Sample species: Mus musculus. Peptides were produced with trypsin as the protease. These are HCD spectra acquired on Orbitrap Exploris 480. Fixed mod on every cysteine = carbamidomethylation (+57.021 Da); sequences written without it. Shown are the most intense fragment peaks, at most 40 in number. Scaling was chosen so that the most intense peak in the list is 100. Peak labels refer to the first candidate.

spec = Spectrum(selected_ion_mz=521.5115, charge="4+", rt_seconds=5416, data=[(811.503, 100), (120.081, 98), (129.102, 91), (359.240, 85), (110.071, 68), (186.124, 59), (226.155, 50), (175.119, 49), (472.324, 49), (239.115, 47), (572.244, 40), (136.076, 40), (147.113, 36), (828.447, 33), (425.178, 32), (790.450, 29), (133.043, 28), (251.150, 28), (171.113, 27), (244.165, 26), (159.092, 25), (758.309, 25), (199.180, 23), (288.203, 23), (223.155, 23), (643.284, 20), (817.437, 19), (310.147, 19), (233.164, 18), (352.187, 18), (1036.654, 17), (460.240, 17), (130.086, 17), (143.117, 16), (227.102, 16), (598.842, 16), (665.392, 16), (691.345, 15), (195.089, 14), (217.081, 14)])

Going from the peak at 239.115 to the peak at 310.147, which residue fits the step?
Subtraction gives 71.032, which matches the residue mass of alanine (A) (71.037).

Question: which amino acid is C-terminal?
It is arginine (R).

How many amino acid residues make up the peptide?
A total of 18 residues.

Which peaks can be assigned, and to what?
110.071 (immonium H) | 120.081 (immonium F) | 133.043 (immonium C(cam)) | 175.119 (y1) | 226.155 (internal PK) | 227.102 (internal PE) | 239.115 (b2) | 288.203 (y2) | 310.147 (b3) | 359.240 (y3) | 425.178 (b4) | 472.324 (y4) | 572.244 (b5) | 598.842 (y10(2+)) | 643.284 (b6) | 758.309 (b7) | 811.503 (y7) | 1036.654 (y9)

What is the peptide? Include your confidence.
1. THADFADECPKPELLAIR (firm, 99%)

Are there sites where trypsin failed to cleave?
Missed cleavages: none.

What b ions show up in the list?
b2, b3, b4, b5, b6 and b7.